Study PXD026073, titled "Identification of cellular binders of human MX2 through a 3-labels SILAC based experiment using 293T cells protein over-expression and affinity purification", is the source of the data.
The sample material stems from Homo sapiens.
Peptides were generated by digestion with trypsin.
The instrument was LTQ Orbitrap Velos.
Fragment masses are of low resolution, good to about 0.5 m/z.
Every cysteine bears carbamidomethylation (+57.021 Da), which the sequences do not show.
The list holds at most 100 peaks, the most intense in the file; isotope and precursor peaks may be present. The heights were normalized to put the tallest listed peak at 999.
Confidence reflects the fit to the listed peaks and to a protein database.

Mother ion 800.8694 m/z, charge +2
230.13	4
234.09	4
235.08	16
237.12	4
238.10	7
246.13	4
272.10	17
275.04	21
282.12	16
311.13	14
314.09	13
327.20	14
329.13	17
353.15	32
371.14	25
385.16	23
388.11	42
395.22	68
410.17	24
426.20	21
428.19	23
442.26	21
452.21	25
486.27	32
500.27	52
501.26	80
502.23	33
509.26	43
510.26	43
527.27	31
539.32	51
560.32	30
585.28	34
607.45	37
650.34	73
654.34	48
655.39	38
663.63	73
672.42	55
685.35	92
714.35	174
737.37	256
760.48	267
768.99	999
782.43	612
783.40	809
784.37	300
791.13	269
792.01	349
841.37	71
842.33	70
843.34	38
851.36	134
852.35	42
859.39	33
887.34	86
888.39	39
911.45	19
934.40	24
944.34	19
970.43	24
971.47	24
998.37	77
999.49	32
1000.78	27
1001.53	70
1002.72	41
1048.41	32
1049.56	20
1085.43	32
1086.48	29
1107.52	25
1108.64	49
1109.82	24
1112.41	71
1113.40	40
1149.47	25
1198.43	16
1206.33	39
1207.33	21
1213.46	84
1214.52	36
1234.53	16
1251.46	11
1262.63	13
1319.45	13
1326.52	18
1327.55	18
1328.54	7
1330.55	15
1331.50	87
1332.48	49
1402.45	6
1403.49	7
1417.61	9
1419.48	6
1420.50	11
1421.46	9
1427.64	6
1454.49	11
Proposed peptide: NCLTNFHGM(+15.99)DLTR(+6.02) (confident)
Molecular formula: C59[13C]6H103N21O22S2
Precursor error: +0.8 ppm
Matched intensity: 21%
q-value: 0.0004
Source protein: Small ribosomal subunit protein eS1 (RPS3A, P61247)
Protein positions: 95-107
Observed mass: 1599.724 Da
Residues whose order the peaks leave open: N1-C2, T12-R13
Ion assignments: 275.04 [b2]; 282.12 [y2]; 371.14 [b3-17]; 388.11 [b3]; 395.22 [y3]; 426.20 [y7(2+)]; 510.26 [y4]; 585.28 [b5-18]; 714.35 [y6]; 792.01 [p-18(2+)]; 851.36 [y7]; 852.35 [y7 13C]; 887.34 [b7]; 888.39 [b7 13C]; 944.34 [b8]; 998.37 [y8]; 999.49 [y8 13C]; 1112.41 [y9]; 1113.40 [y9 13C]; 1206.33 [b10]; 1207.33 [b10 13C]; 1213.46 [y10]; 1214.52 [y10 13C]